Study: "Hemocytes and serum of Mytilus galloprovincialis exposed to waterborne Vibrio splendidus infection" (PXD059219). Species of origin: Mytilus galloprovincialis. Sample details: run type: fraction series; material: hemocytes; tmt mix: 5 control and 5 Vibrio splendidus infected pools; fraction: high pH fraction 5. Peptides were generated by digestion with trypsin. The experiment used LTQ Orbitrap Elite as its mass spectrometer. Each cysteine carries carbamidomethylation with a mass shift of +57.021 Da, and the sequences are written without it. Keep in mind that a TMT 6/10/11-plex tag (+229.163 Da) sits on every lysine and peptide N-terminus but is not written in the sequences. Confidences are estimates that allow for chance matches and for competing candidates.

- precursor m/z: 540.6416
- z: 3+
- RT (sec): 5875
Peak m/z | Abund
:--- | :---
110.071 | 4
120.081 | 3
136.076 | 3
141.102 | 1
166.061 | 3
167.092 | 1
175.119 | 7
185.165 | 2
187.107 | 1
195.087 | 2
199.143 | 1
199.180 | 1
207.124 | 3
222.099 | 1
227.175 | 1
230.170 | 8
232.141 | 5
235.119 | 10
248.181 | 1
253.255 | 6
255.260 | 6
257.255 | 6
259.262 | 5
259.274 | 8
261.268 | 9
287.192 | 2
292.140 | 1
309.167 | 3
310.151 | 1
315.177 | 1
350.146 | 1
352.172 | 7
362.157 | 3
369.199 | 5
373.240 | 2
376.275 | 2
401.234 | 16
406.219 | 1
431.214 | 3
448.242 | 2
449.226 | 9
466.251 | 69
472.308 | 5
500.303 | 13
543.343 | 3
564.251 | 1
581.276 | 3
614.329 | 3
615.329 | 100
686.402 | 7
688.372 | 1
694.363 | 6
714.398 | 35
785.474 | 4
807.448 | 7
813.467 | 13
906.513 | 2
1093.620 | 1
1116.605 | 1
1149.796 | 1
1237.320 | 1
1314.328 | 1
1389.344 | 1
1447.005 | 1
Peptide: GNVDVVILDPHGR 99%
Elemental formula: C68[13C]4H119N20[15N]O21
Calculated monoisotopic mass: 1618.8994 Da
Error: +2.2 ppm
Explained intensity: 81%
Bond coverage: 12 of 12
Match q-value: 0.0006
Residues the ladder does not order: none
Assigned peaks: imm(H) at 110.071, internal HG-CO at 167.092, y1 at 175.119, internal HG at 195.087, internal VV at 199.143, internal IL-CO at 199.180, internal PH-CO at 207.124, internal IL at 227.175, intact tag at 230.170, y2 at 232.141, internal PH at 235.119, b1 at 287.192, internal PHG at 292.140, internal DPH at 350.146, y3-NH3 at 352.172, y3 at 369.199, a2 at 373.240, b2 at 401.234, y4-H2O at 448.242, y4-NH3 at 449.226, y4 at 466.251, a3 at 472.308, b3 at 500.303, y5-NH3 at 564.251, y5 at 581.276, b4 at 615.329, a5 at 686.402, y6 at 694.363, b5 at 714.398, a6 at 785.474, y7 at 807.448, b6 at 813.467, y8 at 906.513